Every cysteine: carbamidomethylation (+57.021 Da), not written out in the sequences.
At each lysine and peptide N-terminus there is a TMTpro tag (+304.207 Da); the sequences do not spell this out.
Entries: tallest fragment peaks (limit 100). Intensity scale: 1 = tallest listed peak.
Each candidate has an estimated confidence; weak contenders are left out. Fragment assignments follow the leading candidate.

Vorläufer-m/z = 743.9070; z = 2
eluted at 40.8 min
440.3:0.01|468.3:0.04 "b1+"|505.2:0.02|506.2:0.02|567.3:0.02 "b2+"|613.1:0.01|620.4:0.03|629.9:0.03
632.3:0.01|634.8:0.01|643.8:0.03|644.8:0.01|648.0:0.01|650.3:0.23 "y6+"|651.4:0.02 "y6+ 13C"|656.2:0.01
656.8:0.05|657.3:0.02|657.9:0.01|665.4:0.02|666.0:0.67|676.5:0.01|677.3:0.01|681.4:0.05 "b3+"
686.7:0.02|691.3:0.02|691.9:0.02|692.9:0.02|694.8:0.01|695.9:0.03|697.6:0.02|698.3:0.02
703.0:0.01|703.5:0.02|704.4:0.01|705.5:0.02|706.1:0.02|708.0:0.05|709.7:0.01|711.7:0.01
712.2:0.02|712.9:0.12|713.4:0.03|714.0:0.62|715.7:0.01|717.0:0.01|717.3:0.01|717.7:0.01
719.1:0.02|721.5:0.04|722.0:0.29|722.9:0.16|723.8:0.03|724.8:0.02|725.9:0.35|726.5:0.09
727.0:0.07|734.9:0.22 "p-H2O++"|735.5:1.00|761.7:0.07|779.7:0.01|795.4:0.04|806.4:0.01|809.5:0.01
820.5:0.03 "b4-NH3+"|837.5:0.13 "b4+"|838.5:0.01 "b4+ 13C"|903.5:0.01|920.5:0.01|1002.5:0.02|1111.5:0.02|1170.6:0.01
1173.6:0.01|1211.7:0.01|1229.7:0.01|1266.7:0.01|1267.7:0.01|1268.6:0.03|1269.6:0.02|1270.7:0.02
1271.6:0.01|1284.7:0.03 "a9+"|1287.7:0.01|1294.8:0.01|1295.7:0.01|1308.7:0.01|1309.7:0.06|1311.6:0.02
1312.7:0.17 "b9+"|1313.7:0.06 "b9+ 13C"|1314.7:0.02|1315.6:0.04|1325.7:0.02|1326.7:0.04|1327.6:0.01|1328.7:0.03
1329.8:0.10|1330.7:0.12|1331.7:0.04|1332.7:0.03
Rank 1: YVNRPGGYTR
Confidence in the match: secure, 99%
Modifications: only the fixed ones | Formula: C60[13C]7H104N18[15N]2O18 | Theoretical neutral mass: 1485.8013 Da | Error: -1.2 ppm | Share of listed intensity explained: 16% | Bond coverage: 5 of 9 | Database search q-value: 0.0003 | Order not shown by the fragments: P5-T9

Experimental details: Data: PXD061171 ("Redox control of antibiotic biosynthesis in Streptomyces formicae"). Source organism: Streptomyces formicae. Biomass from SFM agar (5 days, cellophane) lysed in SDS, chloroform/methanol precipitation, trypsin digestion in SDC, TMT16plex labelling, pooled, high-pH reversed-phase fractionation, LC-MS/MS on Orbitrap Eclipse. Experimental condition: material: whole-cell biomass; medium: SFM agar; time: 5 days growth. The peptides result from digestion with trypsin. Measured on Orbitrap Eclipse (CID). Fragment masses are of low resolution, good to about 0.5 m/z.